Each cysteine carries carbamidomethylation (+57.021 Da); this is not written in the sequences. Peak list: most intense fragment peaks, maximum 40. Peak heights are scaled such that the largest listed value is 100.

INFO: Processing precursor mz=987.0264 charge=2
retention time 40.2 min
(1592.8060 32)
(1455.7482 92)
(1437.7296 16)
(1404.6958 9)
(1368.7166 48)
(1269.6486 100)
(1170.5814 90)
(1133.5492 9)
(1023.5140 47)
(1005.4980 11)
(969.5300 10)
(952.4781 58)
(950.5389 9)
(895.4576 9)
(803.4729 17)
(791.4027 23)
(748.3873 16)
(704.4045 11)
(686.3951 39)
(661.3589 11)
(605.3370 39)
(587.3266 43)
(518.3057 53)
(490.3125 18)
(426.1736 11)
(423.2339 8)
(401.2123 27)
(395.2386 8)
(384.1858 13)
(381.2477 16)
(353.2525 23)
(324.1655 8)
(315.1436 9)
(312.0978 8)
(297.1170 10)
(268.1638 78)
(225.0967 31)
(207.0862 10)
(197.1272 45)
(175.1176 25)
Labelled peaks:
| m/z | ion |
|---|---|
| 175.1176 | y(1) +R |
| 661.3589 | y(7) |
| 748.3873 | y(8) +S |
| 895.4576 | y(9) +F |
| 952.4781 | y(10) +G |
| 1023.5140 | y(11) +A |
| 1170.5814 | y(12) +F |
| 1269.6486 | y(13) +V |
| 1368.7166 | y(14) +V |
| 1455.7482 | y(15) +S |
| 1592.8060 | y(16) +H |
| 197.1272 | b(2) +[+26.0157]-IG |
| 268.1638 | b(3) +A |
| 381.2477 | b(4) +I |
| 518.3057 | b(5) +H |
| 605.3370 | b(6) +S |
| 704.4045 | b(7) +V |
| 803.4729 | b(8) +V |
| 950.5389 | b(9) +F |
| 1005.4980 | y(11)-H2O |
| 1437.7296 | y(15)-H2O |
| 587.3266 | b(6)-H2O |
| 686.3951 | b(7)-H2O |
| 353.2525 | a(4) |
| 490.3125 | a(5) |
| 207.0862 | internal HS-H2O |
| 225.0967 | internal HS |
| 324.1655 | internal HSV |
| 423.2339 | internal HSVV |
Proposed peptides:
* [+26.0157]-IGAIHSVVFAGFSASAVSAR: 0.90
PTMs: an acetaldehyde adduct on the N-terminus; Error: -7.5 ppm; Explained intensity: 88%; Bond coverage: 13 of 19; Organism: Flavobacterium johnsoniae

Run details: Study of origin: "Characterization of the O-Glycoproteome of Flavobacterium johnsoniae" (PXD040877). Sample from Flavobacterium johnsoniae UW101. Cells fractionated into membrane, soluble and culture fluid; SDS-PAGE, 12 gel bands excised, in-gel trypsin digestion; label-free LC-MS/MS on Orbitrap Fusion Lumos. enzyme=trypsin. The spectra were recorded on Orbitrap Fusion Lumos.